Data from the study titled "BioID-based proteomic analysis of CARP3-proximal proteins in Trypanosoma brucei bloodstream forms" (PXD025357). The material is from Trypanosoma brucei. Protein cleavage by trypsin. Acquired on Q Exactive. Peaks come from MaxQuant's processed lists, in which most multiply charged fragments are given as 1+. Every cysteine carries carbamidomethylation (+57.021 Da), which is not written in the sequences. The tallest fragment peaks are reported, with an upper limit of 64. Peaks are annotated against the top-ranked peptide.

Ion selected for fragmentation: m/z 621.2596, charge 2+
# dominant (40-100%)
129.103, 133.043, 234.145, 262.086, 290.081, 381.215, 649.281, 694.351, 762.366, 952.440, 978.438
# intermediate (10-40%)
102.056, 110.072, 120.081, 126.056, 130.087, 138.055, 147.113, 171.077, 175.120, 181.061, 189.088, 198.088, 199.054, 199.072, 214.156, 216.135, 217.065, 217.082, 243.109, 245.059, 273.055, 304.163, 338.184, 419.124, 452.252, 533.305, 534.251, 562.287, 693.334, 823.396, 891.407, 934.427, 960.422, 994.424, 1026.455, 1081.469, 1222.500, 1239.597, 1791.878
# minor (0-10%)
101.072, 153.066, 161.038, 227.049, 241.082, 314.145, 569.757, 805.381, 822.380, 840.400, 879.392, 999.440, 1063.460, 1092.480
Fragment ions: immonium Q (101.072), immonium E (102.056), immonium F (120.081), y1-H2O+ (129.103), y1-NH3+ (130.087), a1+ (133.043), y1+ (147.113), y2-H2O+ (216.135), y2+ (234.145), int(NQ) (243.109), a2+ (262.086), b2+ (290.081), int(NQA) (314.145), y3+ (381.215), b3+ (419.124), y4+ (452.252), y6+ (694.351), y7-H2O+ (805.381), y7+ (823.396), y8-H2O+ (934.427), y8+ (952.440)
Suggested sequence: CEEENQAFSK, probability 0.99
PTMs: only the fixed ones
Molecular formula: C50H76N14O21S
Calculated mass: 1240.5030 Da
Precursor mass error: +1.3 ppm
Matched intensity: 47%
Bonds covered: 7 of 9
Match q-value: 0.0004
From protein: 73 kDa paraflagellar rod protein (PFRC, Q26789)
Protein positions: 241-250
Organism: Trypanosoma brucei